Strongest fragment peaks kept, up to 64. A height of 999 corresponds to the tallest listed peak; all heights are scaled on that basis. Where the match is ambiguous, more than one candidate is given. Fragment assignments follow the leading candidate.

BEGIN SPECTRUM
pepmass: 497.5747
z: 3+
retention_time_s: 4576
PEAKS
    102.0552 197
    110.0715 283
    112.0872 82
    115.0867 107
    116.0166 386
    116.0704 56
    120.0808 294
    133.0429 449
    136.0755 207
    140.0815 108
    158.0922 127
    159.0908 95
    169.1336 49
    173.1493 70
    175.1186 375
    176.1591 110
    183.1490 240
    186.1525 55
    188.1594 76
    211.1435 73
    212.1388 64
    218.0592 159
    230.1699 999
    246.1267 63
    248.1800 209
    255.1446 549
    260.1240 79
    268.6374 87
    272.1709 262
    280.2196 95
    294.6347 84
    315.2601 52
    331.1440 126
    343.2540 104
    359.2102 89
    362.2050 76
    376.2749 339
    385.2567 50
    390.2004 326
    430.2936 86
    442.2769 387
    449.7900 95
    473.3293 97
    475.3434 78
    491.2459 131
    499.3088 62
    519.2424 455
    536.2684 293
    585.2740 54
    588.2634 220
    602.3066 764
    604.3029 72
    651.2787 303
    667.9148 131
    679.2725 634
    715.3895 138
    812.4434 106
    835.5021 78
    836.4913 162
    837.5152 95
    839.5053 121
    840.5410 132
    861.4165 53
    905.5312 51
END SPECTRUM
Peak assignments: 175.1186 = y1 | 272.1709 = y2 | 385.2567 = y3 | 442.2769 = y4 | 602.3066 = y5 | 715.3895 = y6 | 812.4434 = y7 | 390.2004 = b1 | 519.2424 = b2 | 679.2725 = b3 | 158.0922 = y1-NH3 | 255.1446 = y2-NH3 | 585.2740 = y5-NH3 | 362.2050 = a1 | 491.2459 = a2 | 651.2787 = a3 | 331.1440 = int(LC[Carbamidomethyl]G) | 102.0552 = Imm-E | 112.0872 = Imm-R-NH3 | 133.0429 = Imm-C(cam) | 230.1699 = intact tag
Potential peptides:
#1 [TMT6plex]-C[Carbamidomethyl]EC[Carbamidomethyl]PLC[Carbamidomethyl]GLPR	99%
Theoretical neutral mass: 1489.7043 Da | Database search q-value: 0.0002 | Specificity: one end was not made by the enzyme | Residues the ladder does not order: none

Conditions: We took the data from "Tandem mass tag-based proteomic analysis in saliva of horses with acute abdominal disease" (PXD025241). The sample under study is from Equus caballus. Proteolysis: trypsin. The instrument was Q Exactive Plus.